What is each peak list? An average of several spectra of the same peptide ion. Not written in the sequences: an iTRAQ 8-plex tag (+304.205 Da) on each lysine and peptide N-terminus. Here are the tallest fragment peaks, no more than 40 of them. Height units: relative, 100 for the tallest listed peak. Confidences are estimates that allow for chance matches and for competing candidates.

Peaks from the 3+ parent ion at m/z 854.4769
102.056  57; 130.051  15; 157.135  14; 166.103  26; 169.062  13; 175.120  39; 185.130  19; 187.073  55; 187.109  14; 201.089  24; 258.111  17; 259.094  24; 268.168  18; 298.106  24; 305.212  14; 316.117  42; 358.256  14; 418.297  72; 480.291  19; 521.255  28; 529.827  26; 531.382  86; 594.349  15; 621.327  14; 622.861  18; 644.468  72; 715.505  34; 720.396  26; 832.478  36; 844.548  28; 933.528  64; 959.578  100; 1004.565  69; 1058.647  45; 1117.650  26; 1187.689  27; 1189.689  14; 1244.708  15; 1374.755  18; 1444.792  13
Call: LIIAEDVEGEALATLVVNTMR 0.99
Modifications: only the fixed ones
Monoisotopic mass: 2560.4089 Da
From protein: Chaperonin GroEL (groEL, P0A6F5)
Peak labels: 102.056 = Imm-E | 157.135 = internal IA-CO | 169.062 = internal EG-H2O | 175.120 = y1 | 185.130 = internal IA | 187.073 = internal EG | 201.089 = internal AE | 258.111 = internal GEA | 298.106 = internal AED-H2O | 305.212 = tag ion | 316.117 = internal AED | 418.297 = b1 | 521.255 = y4 | 531.382 = b2 | 644.468 = b3 | 715.505 = b4 | 832.478 = y7 | 844.548 = b5 | 933.528 = y8 | 959.578 = b6 | 1004.565 = y9 | 1058.647 = b7 | 1117.650 = y10 | 1187.689 = b8 | 1244.708 = b9 | 1374.755 = y13 | 1444.792 = b11

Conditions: The origin of the sample is Escherichia coli. Peptide fragmentation: HCD.